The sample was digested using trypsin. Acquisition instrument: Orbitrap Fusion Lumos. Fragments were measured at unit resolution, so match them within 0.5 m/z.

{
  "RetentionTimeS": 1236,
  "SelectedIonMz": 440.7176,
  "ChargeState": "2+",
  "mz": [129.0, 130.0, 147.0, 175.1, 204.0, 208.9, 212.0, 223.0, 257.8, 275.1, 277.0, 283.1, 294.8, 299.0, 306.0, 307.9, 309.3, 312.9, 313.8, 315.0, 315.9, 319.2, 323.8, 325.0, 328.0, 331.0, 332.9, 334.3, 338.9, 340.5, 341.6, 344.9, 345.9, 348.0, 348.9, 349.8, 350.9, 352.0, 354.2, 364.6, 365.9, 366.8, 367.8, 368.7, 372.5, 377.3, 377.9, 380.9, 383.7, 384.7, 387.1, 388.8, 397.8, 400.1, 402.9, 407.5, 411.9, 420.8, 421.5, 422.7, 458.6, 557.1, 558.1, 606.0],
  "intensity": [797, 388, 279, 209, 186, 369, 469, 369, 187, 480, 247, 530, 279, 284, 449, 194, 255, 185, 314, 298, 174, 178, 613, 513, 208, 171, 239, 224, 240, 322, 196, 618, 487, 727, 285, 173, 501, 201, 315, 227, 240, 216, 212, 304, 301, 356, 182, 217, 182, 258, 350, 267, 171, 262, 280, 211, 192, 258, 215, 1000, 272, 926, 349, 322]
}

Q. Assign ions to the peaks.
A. y1 (147.0), y2 (204.0), y3 (275.1), b3-H2O (306.0), b3 (323.8), b4-H2O (402.9), y6 (557.1), y6 13C (558.1), b6 (606.0)

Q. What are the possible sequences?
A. DAHPNAAGK (prob. 0.99)

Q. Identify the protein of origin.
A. Ankyrin-1 (ANK1, P16157), residues 559 to 567.

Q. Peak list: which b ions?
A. b3 and b6.